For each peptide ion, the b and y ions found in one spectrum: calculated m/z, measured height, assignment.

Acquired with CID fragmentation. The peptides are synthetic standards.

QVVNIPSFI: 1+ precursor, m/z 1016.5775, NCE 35
327.203	3	b3
441.246	12	b4
463.255	100	y4
554.330	95	b5
576.339	12	y5
651.382	5	b6
690.382	12	y6
738.414	8	b7
789.451	14	y7
885.483	98	b8
888.519	3	y8

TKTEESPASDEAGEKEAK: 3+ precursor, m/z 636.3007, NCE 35
218.150	7	y2
230.150	7	b2
230.624	1	b4++
331.198	2	b3
366.698	4	y7++
431.219	3	y8++
460.240	1	b4
475.287	3	y4
523.735	3	b10++
532.249	4	y10++
588.257	6	b11++
589.283	4	b5
604.330	5	y5
616.294	5	y12++
623.775	3	b12++
659.810	10	y13++
661.352	5	y6
676.315	3	b6
724.331	8	y14++
732.389	4	y7
788.852	11	y15++
839.376	100	y16++
844.405	2	b8
845.376	31	b16++
861.431	5	y8
880.895	4	b17++
1231.580	1	y12

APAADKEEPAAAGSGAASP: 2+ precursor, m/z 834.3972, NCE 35
240.134	1	b3
311.171	3	b4
345.177	15	y4
402.198	14	y5
426.198	7	b5
455.219	1	b9++
489.230	5	y6
546.252	34	y7
554.293	6	b6
617.289	39	y8
633.802	3	b14++
662.312	4	b15++
683.336	11	b7
688.326	22	y9
714.834	6	y16++
733.350	1	b17++
750.352	4	y17++
759.363	4	y10
776.866	2	b18++
798.879	13	y18++
812.378	100	b8
856.416	94	y11
909.431	7	b9
980.468	32	b10
985.458	7	y12
1051.505	74	b11
1114.501	4	y13
1122.543	81	b12
1179.564	20	b13
1242.596	9	y14
1266.596	27	b14
1323.618	27	b15
1357.623	6	y15
1428.660	3	y16
1499.697	3	y17